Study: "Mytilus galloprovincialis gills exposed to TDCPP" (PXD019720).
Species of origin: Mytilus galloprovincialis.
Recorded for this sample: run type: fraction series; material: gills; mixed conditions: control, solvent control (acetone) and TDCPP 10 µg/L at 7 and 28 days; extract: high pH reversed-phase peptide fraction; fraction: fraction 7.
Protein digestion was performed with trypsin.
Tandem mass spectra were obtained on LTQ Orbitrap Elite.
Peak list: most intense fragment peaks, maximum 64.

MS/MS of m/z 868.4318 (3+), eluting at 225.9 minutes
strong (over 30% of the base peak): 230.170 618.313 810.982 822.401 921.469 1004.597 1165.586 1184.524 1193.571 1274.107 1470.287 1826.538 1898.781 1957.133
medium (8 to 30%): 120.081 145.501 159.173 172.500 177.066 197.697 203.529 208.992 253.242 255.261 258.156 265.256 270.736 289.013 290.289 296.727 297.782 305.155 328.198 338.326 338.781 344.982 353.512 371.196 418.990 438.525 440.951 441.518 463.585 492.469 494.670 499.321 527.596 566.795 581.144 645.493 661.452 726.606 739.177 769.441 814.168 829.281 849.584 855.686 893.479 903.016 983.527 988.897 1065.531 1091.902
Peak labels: {"y11": 1184.524, "b3": 618.313, "b5": 822.401, "b6": 921.469, "b8": 1065.531, "b9": 1193.571, "y2-H2O": 258.156, "a6": 893.479, "a9": 1165.586, "imm(F)": 120.081, "whole tag": 230.170}
Suggested sequence: [+229.1629]-IC[+57.0215]DFGVSGQLIDSMANSFVGTR [90%]
Modified residues: a TMT 6/10/11-plex tag on the N-terminus and carbamidomethylation on C2; Calculated monoisotopic mass: 2602.2722 Da; Error: +0.5 ppm; Share of listed intensity explained: 29%; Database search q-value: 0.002; Species: Mytilus galloprovincialis; Precursor neutral mass: 2602.274 Da